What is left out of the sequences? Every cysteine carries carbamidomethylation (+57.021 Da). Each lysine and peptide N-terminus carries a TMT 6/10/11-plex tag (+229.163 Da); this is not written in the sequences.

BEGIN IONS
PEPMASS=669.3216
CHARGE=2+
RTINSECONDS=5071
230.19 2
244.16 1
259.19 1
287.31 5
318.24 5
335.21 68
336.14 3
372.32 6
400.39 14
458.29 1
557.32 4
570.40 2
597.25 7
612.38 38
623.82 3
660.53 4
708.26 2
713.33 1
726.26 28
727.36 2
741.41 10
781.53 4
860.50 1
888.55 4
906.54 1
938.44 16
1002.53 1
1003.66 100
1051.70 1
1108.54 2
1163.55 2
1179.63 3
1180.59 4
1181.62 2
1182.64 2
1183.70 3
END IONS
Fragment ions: 1003.66 -> b(7), 335.21 -> y(2), 612.38 -> b(4), 726.26 -> y(5), 938.44 -> y(7), 400.39 -> b(2), 741.41 -> b(5), 597.25 -> y(4), 372.32 -> a(2), 287.31 -> b(1), 318.24 -> y(2)-17, 888.55 -> b(6), 660.53 -> parent-18^2, 1163.55 -> b(8), 727.36 -> y(5) 13C
Candidates, best first:
  GLPDEFDCR [99%]
PTMs: only the fixed ones
Intensity explained: 87%
Protein: Gut-specific cysteine proteinase (PAPYR_6315, A0ABQ8UFJ1)
Organism: Paratrimastix pyriformis
Peptide ends: one end was not made by the enzyme

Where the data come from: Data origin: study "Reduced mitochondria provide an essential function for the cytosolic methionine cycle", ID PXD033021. The sample originates from Paratrimastix pyriformis. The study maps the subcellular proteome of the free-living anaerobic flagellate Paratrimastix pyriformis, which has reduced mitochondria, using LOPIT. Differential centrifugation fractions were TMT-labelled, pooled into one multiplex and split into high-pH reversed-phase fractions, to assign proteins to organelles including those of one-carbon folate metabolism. Sample details: material: cells; tmt channels: differential centrifugation subcellular fractions (LOPIT). Protein cleavage by trypsin. Fragmentation: CID; instrument: Orbitrap Fusion. Fragment tolerance: 0.5 m/z.